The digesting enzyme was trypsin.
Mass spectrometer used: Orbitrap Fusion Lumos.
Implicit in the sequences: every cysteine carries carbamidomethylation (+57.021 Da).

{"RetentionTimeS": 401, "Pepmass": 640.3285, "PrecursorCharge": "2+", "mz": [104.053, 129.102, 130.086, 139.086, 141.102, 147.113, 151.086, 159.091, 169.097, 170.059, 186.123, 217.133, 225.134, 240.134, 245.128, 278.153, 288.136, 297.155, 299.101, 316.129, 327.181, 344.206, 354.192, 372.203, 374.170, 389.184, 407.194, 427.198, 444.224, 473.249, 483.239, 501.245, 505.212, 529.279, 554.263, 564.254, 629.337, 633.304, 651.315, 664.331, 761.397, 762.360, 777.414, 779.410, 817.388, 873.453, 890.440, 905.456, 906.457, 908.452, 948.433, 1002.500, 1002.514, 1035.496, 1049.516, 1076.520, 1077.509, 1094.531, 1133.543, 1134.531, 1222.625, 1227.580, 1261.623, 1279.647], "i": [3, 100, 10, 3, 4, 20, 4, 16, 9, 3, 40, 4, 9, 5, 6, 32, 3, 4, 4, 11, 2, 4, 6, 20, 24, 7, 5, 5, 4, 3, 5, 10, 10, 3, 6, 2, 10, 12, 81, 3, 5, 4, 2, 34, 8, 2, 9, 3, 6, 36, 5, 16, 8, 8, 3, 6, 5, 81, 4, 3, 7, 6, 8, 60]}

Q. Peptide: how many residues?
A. The peptide has 10 residues.

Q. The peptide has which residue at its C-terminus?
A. Residue: lysine (K).

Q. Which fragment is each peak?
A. 147.113 = y1, 278.153 = y2, 407.194 = y3, 554.263 = y4, 651.315 = y5, 779.410 = y6, 908.452 = y7, 1094.531 = y8, 1222.625 = y9, 186.123 = b2, 372.203 = b3, 501.245 = b4, 629.337 = b5, 873.453 = b7, 1002.500 = b8, 1133.543 = b9, 129.102 = y1-H2O, 130.086 = y1-NH3, 389.184 = y3-H2O, 633.304 = y5-H2O, 761.397 = y6-H2O, 890.440 = y7-H2O, 1076.520 = y8-H2O, 1077.509 = y8-NH3, 169.097 = b2-NH3, 354.192 = b3-H2O, 483.239 = b4-H2O, 344.206 = a3, 473.249 = a4, 1279.647 = prec, 217.133 = internal PF-CO, 245.128 = internal PF, 288.136 = internal WE-CO, 316.129 = internal WE, 374.170 = internal PFE, 444.224 = internal KWE, 505.212 = internal PFEM, 104.053 = immonium M, 159.091 = immonium W

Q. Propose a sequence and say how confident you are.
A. GKWEKPFEMK (prob. 99%)